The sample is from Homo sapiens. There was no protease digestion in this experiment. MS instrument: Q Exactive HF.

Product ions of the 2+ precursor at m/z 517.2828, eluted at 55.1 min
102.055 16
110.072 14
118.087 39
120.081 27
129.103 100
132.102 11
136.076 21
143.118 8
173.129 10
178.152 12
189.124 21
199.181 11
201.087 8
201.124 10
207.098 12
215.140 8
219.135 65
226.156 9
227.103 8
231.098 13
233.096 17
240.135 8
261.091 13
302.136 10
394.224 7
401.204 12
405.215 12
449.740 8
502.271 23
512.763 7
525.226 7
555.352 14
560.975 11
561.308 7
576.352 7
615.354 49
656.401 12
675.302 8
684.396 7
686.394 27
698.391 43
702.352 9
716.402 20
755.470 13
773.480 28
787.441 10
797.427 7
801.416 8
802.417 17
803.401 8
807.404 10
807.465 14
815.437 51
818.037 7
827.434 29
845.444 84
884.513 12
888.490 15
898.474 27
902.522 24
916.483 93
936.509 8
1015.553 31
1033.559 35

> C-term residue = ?
V = valine.

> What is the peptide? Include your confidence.
MEKLLAETV [firm]

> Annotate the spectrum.
b8+ (916.483), y2+ (219.135), b7+ (815.437), b5+ (615.354), y1+ (118.087), precursor+ (1033.559), y7+ (773.480), b6+ (686.394), b8-H2O+ (898.474), y8+ (902.522), b4+ (502.271), a2+ (233.096), imm E (102.055), a8+ (888.490), internal ET (231.098), y7-H2O+ (755.470), b2+ (261.091), y8-H2O+ (884.513), y4-H2O+ (401.204), y2-H2O+ (201.124), a7+ (787.441), internal AET (302.136), internal AE (201.087), b8-H2O++ (449.740), b7-H2O+ (797.427)

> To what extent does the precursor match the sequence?
The m/z calculates to 517.2835, so the error is -1.4 ppm.

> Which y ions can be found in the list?
y1, y2, y7 and y8.

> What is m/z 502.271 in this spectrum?
Peak at m/z 502.271, assigned b4+: the first 4 residues (MEKL), charge 1+.

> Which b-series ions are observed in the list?
b2, b4, b5, b6, b7 and b8.